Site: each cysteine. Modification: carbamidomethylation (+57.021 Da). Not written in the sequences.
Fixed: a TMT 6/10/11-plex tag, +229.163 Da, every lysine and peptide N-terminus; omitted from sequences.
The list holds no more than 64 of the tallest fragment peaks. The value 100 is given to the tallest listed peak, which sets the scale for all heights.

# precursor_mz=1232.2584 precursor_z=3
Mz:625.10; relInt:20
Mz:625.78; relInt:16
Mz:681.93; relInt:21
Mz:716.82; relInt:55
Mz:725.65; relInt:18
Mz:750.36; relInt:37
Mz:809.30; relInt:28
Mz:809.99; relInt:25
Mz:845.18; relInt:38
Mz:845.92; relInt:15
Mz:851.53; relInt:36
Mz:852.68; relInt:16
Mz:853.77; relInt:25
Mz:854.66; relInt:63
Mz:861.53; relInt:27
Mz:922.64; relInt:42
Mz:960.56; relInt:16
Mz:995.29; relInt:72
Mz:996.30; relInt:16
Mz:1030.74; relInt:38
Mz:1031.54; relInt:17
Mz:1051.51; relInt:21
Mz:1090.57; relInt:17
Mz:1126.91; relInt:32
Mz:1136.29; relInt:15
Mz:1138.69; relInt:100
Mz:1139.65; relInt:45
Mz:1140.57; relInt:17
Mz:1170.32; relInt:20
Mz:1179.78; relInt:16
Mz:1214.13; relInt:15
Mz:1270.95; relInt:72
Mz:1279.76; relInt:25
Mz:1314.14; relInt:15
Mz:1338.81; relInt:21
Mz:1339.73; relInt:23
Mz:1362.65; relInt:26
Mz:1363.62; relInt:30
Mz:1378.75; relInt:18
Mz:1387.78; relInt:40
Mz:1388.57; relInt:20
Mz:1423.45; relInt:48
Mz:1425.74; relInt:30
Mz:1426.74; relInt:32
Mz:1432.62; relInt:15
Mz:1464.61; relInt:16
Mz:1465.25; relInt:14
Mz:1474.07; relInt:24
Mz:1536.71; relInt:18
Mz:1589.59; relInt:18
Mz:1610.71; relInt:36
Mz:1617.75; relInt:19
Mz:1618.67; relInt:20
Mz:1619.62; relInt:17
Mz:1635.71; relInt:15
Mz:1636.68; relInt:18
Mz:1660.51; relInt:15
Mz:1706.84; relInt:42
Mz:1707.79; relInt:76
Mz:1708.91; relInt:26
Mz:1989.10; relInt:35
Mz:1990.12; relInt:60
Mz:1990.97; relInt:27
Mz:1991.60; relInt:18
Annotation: 750.36 (y5+), 851.53 (y6+ +T), 922.64 (y7+ +A), 1051.51 (y8+ +E), 1138.69 (y9+ +S), 1338.81 (y11+ +SI), 1425.74 (y12+ +S), 1989.10 (y17+), 995.29 (y17++), 1030.74 (y18++ +A), 861.53 (b5+), 960.56 (b6+ +V), 1362.65 (b9+ +ECI), 681.93 (b9++), 725.65 (b10++ +S), 1635.71 (b11+ +W), 1706.84 (b12+ +A), 1660.51 (b28++), 1617.75 (b11-H2O+), 1170.32 (b18-H2O++), 852.68 (y6+ M+1), 1139.65 (y9+ M+1), 1426.74 (y12+ M+1), 1618.67 (b11-H2O+ M+1), 1636.68 (b11+ M+1)
Candidates:
  EHEHVVECISWAPESSYSSISEATGSETK - secure, 99%
PTMs: only the fixed ones; Explained intensity: 42%; Cleavages seen: 14 of 28; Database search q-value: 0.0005; Taxon: Homo sapiens; Residues whose order the peaks leave open: E1-V5, E7-I9, P13-Y17, S19-I20, G25-T28

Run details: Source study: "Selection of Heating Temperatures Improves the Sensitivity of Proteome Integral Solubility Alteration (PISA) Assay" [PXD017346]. Source species: Homo sapiens. The sample: material: cell line lysate. The digestion used trypsin. The peptide ions were fragmented by CID; the mass spectrometer was Orbitrap Fusion. The fragment scans are low resolution (about ±0.5 m/z).